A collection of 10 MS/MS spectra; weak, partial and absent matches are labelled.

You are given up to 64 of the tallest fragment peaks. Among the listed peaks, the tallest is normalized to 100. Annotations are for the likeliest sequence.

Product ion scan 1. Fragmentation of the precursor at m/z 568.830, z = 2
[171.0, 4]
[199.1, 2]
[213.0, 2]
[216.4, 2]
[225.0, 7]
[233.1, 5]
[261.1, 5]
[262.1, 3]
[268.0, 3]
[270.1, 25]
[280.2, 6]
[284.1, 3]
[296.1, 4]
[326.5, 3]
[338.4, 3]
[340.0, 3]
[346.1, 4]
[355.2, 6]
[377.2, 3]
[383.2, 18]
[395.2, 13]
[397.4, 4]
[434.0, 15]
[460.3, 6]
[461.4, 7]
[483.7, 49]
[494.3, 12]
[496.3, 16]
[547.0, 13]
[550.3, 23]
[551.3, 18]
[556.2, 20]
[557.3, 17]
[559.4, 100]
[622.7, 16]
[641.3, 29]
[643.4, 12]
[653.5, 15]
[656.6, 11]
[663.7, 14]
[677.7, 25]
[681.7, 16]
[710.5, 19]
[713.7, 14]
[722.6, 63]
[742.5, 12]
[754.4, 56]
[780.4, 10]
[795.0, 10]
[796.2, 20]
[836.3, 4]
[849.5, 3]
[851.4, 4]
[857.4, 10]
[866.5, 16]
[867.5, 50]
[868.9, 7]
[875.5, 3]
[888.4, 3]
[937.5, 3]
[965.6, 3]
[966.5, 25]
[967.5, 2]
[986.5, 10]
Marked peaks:
y2 +EK[Label:2H(4)]	280.2
y3 +D	395.2
y4 +V	494.3
y5 +M[Oxidation]	641.3
y6 +L	754.4
y7 +I	867.5
y8 +V	966.5
y8^2	483.7
b2 +GI	171.0
b3 +V	270.1
b4 +I	383.2
b5 +L	496.3
b6 +M[Oxidation]	643.4
b7 +V	742.5
b8 +D	857.4
b9 +E	986.5
y3-H2O	377.2
y7-H2O	849.5
a4	355.2
p-H2O^2	559.4
y8+i	967.5
Leading candidate: GIVILM[Oxidation]VDEK[Label:2H(4)] (99%)
Bond coverage: 8 of 9
Protein's organism: Homo sapiens

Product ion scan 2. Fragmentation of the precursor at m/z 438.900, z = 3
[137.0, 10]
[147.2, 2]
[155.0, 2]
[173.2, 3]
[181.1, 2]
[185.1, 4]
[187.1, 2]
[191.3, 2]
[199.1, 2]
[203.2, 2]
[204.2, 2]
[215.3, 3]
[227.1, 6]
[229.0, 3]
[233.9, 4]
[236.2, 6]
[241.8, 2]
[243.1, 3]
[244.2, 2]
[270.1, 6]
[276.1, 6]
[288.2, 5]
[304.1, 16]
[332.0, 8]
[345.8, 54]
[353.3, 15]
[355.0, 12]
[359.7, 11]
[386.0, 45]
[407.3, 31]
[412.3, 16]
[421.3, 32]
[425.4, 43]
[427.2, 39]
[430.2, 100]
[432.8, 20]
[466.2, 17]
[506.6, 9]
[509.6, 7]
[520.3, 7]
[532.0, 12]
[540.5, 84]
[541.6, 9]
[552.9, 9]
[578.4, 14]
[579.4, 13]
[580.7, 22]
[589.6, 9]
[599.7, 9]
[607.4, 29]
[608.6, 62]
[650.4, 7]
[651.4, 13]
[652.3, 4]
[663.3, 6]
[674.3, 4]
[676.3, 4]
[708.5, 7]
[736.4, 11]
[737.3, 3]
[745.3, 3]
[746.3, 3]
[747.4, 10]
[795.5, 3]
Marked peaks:
y3 +HDK[Label:13C(6)15N(2)]	407.3
y3^2	204.2
y4 +L	520.3
y5 +S	607.4
y5^2	304.1
y6 +E	736.4
y7^2 +I	425.4
y9^2 +DD	540.5
y10^2 +K[Label:13C(6)15N(2)]	608.6
b2 +VK[Label:13C(6)15N(2)]	236.2
b4 +DD	466.2
b6 +IE	708.5
b6^2	355.0
b7 +S	795.5
b10^2 +LHD	580.7
b6-H2O^2	345.8
y6+i	737.3
Leading candidate: VK[Label:13C(6)15N(2)]DDIESLHDK[Label:13C(6)15N(2)] (99%)
Bond coverage: 8 of 10
Protein's organism: Homo sapiens

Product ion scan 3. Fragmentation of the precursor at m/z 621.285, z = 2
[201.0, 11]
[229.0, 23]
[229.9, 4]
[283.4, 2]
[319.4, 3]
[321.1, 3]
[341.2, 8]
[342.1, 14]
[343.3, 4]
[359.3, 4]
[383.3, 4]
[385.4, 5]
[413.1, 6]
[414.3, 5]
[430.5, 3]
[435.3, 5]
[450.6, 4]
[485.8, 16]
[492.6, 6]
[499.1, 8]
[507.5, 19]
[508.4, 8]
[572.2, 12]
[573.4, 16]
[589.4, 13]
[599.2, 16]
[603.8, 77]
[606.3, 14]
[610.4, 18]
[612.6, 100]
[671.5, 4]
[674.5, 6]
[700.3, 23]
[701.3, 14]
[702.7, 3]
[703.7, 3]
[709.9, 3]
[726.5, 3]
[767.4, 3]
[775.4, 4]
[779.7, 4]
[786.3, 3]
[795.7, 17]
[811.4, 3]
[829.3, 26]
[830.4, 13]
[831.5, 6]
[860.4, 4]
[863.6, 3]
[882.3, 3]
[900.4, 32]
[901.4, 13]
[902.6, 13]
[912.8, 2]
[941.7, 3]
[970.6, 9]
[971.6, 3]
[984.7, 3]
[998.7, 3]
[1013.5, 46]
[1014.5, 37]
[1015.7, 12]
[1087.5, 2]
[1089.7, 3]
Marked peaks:
y3 +GEK[Label:13C(6)15N(2)]	341.2
y6 +EDD	700.3
y7 +E	829.3
y8 +A	900.4
y9 +L	1013.5
y9^2	507.5
y10^2 +E	572.2
b3 +VEL	342.1
b4 +A	413.1
b7 +EED	786.3
b8 +D	901.4
b10 +GE	1087.5
y7-H2O	811.4
y8-H2O	882.3
p-H2O^2	612.6
y7+i	830.4
y9+i	1014.5
Leading candidate: VELAEEDDGEK[Label:13C(6)15N(2)] (99%)
Bond coverage: 8 of 10

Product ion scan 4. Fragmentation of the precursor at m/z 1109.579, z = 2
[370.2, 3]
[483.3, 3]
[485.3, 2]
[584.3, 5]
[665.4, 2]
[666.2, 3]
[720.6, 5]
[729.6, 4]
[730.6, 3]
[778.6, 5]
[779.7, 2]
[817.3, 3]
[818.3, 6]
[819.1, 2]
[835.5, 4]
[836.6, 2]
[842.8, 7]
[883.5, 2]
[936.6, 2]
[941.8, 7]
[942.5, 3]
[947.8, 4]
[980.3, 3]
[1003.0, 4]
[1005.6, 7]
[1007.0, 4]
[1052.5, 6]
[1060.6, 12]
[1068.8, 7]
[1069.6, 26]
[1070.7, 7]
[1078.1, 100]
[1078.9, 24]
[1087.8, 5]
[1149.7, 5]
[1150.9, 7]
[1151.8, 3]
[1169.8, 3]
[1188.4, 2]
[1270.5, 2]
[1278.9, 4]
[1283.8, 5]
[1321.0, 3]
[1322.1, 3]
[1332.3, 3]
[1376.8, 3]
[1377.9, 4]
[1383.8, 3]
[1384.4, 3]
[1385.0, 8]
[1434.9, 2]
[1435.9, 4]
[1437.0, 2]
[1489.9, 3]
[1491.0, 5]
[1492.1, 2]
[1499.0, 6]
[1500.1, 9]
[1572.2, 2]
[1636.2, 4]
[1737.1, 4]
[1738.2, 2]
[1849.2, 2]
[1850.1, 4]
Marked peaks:
y5	483.3
y7 +M[Oxidation]V	729.6
y8 +L	842.8
y9 +V	941.8
y10 +Q	1069.6
y14	1499.0
b5	584.3
b6 +K[Label:13C(6)15N(2)]	720.6
b7 +D	835.5
b8 +T	936.6
b10 +NV	1149.7
b12 +QV	1376.8
b13 +L	1489.9
b16 +M[Oxidation]VL	1849.2
y11-H2O	1150.9
b7+i	836.6
y10+i	1070.7
Leading candidate: VPEEEK[Label:13C(6)15N(2)]DTNVQVLM[Oxidation]VLGAGR[Label:13C(6)15N(4)] (99%)
Bond coverage: 10 of 19
Protein's organism: Homo sapiens

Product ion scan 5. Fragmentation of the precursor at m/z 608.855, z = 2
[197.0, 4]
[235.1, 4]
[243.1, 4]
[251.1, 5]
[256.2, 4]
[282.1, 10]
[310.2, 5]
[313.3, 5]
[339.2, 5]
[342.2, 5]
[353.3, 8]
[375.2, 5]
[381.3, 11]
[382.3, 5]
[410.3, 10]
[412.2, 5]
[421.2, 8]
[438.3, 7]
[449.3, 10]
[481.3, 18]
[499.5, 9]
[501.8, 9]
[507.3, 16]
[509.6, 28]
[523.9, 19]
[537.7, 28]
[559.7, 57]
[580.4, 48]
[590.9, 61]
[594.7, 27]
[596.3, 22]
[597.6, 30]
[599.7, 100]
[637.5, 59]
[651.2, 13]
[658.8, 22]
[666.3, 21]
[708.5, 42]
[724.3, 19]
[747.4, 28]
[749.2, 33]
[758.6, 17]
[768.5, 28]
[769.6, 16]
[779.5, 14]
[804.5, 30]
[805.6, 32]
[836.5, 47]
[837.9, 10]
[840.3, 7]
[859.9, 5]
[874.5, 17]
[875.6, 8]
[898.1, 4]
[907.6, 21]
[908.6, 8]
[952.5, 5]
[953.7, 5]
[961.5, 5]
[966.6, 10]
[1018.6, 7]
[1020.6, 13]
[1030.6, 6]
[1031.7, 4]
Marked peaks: no assignments
Leading candidate: unknown

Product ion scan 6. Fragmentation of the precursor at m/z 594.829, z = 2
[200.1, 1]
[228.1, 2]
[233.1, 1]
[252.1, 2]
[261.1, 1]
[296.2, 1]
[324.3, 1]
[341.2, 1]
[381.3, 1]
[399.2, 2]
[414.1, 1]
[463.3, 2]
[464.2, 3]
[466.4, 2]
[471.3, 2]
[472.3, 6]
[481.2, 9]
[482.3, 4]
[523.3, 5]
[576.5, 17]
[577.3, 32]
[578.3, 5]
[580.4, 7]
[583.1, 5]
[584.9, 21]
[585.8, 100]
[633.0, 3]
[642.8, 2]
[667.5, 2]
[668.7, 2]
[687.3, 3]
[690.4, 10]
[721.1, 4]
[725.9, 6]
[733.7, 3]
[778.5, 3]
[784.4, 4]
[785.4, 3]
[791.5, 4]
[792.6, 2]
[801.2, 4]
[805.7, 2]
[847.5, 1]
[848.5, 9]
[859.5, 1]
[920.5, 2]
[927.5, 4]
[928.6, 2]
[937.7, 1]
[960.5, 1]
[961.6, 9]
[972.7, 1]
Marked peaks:
y2 +PK[Label:13C(6)15N(2)]	252.1
y3 +F	399.2
y6 +GSF	690.4
y7 +T	791.5
y8 +G	848.5
y9 +I	961.6
b2 +QV	228.1
b9-NH3	920.5
b5-H2O or y9^2	481.2
p-H2O^2	585.8
y7+i	792.6
Leading candidate: QVIGTGSFFPK[Label:13C(6)15N(2)] (99%)
Bond coverage: 6 of 10
Protein's organism: Homo sapiens

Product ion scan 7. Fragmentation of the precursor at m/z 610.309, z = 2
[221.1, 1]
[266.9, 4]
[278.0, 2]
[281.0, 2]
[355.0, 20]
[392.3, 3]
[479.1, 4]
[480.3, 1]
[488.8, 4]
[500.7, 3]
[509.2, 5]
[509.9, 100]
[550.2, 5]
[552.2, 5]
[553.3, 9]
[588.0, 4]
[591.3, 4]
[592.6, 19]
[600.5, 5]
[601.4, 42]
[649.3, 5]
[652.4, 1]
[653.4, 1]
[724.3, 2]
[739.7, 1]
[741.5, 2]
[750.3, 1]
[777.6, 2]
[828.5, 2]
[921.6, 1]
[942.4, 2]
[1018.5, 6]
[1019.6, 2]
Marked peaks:
y2 +PR[Label:13C(6)]	278.0
y3 +N	392.3
y4 +S	479.1
y5 +A	550.2
y6 +V	649.3
y7 +Q	777.6
y10 +PGS	1018.5
y10^2	509.9
b9	828.5
b10 +N	942.4
y11^2 or b6-H2O	553.3
p-H2O^2	601.4
y4+i	480.3
y10+i	1019.6
Leading candidate: NSPGSQVASNPR[Label:13C(6)] (99%)
Bond coverage: 7 of 11
Protein's organism: Homo sapiens

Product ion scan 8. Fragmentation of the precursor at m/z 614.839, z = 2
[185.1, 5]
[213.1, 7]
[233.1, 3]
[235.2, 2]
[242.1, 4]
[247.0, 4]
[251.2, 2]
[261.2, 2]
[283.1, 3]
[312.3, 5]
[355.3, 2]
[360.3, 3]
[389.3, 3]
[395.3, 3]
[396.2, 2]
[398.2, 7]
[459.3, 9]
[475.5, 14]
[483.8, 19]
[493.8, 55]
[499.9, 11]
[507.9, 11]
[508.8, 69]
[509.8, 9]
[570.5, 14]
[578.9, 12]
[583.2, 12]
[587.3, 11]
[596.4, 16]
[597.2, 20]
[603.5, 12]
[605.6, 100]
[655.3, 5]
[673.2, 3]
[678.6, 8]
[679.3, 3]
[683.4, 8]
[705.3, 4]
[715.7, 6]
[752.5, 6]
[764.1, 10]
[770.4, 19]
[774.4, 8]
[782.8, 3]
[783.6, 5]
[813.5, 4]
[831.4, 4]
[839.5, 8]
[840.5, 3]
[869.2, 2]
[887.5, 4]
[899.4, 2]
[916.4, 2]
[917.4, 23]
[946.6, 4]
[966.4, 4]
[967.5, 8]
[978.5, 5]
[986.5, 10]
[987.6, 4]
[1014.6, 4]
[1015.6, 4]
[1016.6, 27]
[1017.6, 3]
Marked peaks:
y3 +AGK[Label:13C(6)15N(2)]	283.1
y4 +D	398.2
y7 +ATL	683.4
y8 +S	770.4
y9 +M[Oxidation]	917.4
y10 +V	1016.6
y10^2	508.8
b3 +VIV	312.3
b4 +M[Oxidation]	459.3
b8	831.4
b9 +D	946.6
b10 +A	1017.6
y8-H2O	752.5
y9-H2O	899.4
y10-H2O^2	499.9
b8-H2O	813.5
p-H2O^2	605.6
Leading candidate: VIVM[Oxidation]SATLDAGK[Label:13C(6)15N(2)] (99%)
Bond coverage: 7 of 11
Protein's organism: Homo sapiens

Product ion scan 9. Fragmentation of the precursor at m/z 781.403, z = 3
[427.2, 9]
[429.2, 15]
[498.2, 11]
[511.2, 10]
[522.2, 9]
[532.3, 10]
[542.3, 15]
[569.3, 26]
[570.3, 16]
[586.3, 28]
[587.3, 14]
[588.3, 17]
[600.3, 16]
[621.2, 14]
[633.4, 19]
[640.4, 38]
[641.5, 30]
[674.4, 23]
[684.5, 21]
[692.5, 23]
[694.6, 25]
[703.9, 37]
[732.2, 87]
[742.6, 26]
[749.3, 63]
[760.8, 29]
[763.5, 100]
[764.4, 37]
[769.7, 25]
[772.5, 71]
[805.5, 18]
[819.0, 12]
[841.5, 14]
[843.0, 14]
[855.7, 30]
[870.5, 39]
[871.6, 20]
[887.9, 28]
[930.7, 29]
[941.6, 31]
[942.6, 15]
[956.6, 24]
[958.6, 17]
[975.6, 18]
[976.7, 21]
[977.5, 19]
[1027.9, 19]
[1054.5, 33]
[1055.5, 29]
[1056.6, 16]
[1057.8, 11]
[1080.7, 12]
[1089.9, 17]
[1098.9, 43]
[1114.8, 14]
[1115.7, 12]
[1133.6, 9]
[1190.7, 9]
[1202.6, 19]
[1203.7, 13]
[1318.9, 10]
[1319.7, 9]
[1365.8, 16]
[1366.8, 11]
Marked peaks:
y10	1054.5
y17^2	870.5
b8	975.6
b10^2 +SL	588.3
b14^2	841.5
b16^2 +TV	941.6
b20^2	1098.9
y6-H2O	542.3
b4-NH3	586.3
y13^2 or b5-H2O	684.5
b4-NH3+i	587.3
Leading candidate: YPRWVTTASLLDYDTVAGADK (70%)

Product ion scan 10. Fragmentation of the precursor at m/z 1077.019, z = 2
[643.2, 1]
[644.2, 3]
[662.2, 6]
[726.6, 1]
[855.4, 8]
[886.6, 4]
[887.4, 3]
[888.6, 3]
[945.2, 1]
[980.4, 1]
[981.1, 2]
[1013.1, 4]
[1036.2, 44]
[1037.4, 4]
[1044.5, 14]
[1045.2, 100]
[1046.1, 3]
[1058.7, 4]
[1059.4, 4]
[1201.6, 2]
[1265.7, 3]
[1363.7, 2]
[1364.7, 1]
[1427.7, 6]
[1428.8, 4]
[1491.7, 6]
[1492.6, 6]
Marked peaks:
y10	1265.7
y12 +PE	1491.7
b5	662.2
b7 +PE	888.6
b11	1363.7
b5-H2O	644.2
b12-H2O	1492.6
a9	1059.4
b11+i	1364.7
Leading candidate: EK[Label:13C(6)15N(2)]DR[Label:13C(6)15N(4)]DPEAQFEM[Oxidation]PYVVR[Label:13C(6)15N(4)] (90%)
Bond coverage: 3 of 16
Protein's organism: Homo sapiens

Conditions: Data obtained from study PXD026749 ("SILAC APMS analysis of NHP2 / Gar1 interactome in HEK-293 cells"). Species sampled: Homo sapiens. Digestion protease: trypsin. Acquired on LTQ Orbitrap Elite. Expect fragment mass errors of up to 0.5 m/z.